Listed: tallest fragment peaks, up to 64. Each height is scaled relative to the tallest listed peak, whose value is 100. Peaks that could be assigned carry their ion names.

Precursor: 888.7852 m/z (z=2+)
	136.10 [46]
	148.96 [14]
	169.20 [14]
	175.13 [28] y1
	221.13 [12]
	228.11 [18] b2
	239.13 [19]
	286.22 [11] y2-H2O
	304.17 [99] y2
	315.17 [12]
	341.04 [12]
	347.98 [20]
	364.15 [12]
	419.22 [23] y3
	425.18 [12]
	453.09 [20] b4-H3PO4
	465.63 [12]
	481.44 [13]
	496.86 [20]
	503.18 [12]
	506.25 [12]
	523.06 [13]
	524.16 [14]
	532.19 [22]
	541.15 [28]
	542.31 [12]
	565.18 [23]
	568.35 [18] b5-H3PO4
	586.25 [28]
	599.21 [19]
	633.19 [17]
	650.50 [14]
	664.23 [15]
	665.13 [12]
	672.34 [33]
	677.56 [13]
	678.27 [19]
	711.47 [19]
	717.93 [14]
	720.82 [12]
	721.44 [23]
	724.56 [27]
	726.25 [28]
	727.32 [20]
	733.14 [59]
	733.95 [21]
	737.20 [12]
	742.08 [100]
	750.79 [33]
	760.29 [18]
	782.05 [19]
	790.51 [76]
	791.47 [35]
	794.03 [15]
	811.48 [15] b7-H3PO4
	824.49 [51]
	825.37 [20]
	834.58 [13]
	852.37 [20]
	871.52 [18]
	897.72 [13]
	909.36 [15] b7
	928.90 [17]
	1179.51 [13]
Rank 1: RAS[Phospho]RDQDS[Phospho]S[Phospho]DDER (high, 99%)
Modifications: phosphorylation on S3, phosphorylation on S8 and phosphorylation on S9
Theoretical neutral mass: 1775.5550 Da
Precursor error: +0.5 ppm
Bonds covered: 5 of 12
Source protein: DDB1- and CUL4-associated factor 8 (Dcaf8, Q8N7N5)
Location: 116-128
Protein's organism: Mus musculus
Observed mass: 1775.556 Da
Order not fixed by the main ion series: R1-A2, S3-D7, S8-D10

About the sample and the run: Taxonomy: Mus musculus. Acquisition instrument: Orbitrap Fusion Lumos. Fragments were measured at unit resolution, so match them within 0.5 m/z.